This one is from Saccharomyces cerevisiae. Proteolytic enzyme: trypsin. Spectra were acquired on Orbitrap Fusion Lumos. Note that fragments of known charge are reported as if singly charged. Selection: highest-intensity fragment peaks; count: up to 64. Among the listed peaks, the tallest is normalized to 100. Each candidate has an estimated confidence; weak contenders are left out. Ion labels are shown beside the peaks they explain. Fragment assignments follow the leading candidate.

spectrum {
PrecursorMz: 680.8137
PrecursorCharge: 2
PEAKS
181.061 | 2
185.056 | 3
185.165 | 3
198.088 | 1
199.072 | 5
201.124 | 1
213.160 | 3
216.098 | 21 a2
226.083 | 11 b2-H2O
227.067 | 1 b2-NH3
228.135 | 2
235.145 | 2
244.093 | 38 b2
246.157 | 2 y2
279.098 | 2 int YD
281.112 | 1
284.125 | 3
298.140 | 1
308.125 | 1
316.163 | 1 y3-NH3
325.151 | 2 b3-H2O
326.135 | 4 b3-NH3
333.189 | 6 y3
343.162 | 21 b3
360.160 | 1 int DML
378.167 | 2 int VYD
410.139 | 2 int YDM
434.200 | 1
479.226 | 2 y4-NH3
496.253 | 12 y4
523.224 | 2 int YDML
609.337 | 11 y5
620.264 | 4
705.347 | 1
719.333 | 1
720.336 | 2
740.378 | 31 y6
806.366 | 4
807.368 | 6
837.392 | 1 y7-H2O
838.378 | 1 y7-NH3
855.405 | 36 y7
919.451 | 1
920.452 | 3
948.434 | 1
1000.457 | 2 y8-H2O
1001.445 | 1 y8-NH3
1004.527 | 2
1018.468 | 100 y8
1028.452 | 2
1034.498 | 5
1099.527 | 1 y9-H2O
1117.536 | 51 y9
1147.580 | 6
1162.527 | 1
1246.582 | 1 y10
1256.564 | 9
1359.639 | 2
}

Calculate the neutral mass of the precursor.
Mass (neutral) 1359.613 Da, computed as (m/z − 1.00728) × 2.

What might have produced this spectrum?
NEVYDMLYSAR (confidence 99%)

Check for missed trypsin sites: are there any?
No, none.

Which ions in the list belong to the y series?
y2, y3, y4, y5, y6, y7, y8, y9 and y10.